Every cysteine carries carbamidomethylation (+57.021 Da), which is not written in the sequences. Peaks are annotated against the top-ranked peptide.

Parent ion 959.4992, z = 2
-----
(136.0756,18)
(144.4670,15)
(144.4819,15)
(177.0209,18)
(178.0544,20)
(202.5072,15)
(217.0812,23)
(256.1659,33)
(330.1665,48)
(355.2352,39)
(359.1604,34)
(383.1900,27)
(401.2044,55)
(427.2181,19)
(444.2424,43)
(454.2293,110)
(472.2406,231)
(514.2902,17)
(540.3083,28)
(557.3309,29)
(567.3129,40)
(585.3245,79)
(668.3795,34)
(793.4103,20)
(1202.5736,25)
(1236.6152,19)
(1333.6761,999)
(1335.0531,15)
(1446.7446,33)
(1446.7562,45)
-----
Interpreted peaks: 1236.62 is y(11), 1333.68 is y(12) +P, 1446.76 is y(13) +L, 217.08 is b(2) +SE, 330.17 is b(3) +L, 401.20 is b(4) +A, 472.24 is b(5) +A, 585.32 is b(6) +L, 355.24 is y(3)-H2O, 383.19 is b(4)-H2O, 454.23 is b(5)-H2O, 567.31 is b(6)-H2O, 444.24 is a(5), 557.33 is a(6), 256.17 is internal LAA
Leading candidate: SELAALPPSVQEEHGQLL [0.90]
Precursor error: -0.3 ppm | Protein match: ATP-dependent RNA helicase DHX30 (DHX30, Q7L2E3) | Residues: 1155-1172 | Species: Homo sapiens | Neutral mass: 1916.984 Da | Peptide ends: one end was not made by the enzyme | Order taken from the database: S1-E2, P8-L18

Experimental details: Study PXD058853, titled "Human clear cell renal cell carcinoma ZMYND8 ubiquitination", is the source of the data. Organism(s): Homo sapiens. Sample conditions: strain: HEK293T; material: cell lysate immunoprecipitate; genotype: overexpression of tagged ZMYND8, ubiquitin and SPOP. Proteins were digested with trypsin. MS instrument: LTQ Orbitrap Elite. Peaks come from MaxQuant's processed lists, in which most multiply charged fragments are given as 1+.